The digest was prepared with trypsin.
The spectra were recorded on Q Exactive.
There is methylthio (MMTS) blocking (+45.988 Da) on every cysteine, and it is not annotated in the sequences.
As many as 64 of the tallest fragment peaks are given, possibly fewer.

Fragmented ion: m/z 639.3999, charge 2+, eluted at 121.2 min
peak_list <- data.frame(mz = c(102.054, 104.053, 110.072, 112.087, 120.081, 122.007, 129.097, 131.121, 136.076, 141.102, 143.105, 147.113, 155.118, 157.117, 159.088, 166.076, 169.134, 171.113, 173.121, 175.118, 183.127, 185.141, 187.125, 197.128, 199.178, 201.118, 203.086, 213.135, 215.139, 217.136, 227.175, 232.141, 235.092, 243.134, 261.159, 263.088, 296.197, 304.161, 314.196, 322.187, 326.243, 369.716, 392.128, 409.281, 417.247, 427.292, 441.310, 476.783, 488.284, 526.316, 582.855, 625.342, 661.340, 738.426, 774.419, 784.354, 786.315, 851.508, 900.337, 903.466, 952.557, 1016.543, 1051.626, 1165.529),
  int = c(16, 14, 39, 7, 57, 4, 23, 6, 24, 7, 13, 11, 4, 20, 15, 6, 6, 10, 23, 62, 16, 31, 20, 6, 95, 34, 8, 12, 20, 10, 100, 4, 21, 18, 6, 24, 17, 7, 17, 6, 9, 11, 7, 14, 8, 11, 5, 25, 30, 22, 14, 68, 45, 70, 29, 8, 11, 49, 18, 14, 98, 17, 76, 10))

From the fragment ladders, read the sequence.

A neutral mass of 1276.785 Da follows from the precursor at m/z 639.3999 with charge 2+.

Starting from water plus a proton (19.018), the y series reads from the C-terminus:
y1 175.118: +156.100 = R
y2 304.161: +129.043 = E
y3 417.247: +113.086 = L/I
y4 488.284: +71.037 = A
y5 625.342: +137.058 = H
y6 738.426: +113.084 = L/I
y7 851.508: +113.082 = L/I
y8 952.557: +101.049 = T
y9 1051.626: +99.069 = V
From the last y ion to the whole peptide (MH+): 226.17 = a mass that would fit L/I + L/I

b ladder from the N-terminus, baseline proton = 1.007:
b2 227.175: +226.168 = a mass that would fit L/I + L/I
b3 326.243: +99.068 = V
b4 427.292: +101.049 = T

Combined: [226.168 Da]VTLLHALER. These steps give only the mass of each gap. Leu and Ile weigh the same, so both are written L.

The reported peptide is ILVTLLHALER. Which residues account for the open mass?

226.168 = IL (calculated 226.168)
Calculated mass 1276.787 Da; observed 1276.785 Da.

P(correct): 99%
Ions assigned:
| m/z | ion |
|---|---|
| 227.175 | b2 |
| 952.557 | y8 |
| 199.178 | a2 |
| 1051.626 | y9 |
| 738.426 | y6 |
| 625.342 | y5 |
| 175.118 | y1 |
| 851.508 | y7 |
| 110.072 | immonium H |
| 488.284 | y4 |
| 476.783 | y8²⁺ |
| 526.316 | y9²⁺ |
| 215.139 | TL internal |
| 243.134 | LE internal |
| 102.054 | immonium E |
| 582.855 | y10²⁺ |
| 409.281 | b4-H2O |
| 427.292 | b4 |
| 369.716 | y6²⁺ |
| 326.243 | b3 |
| 417.247 | y3 |
| 304.161 | y2 |
| 112.087 | immonium R-NH3 |
| 322.187 | LHA internal |
| 197.128 | TL-H2O internal |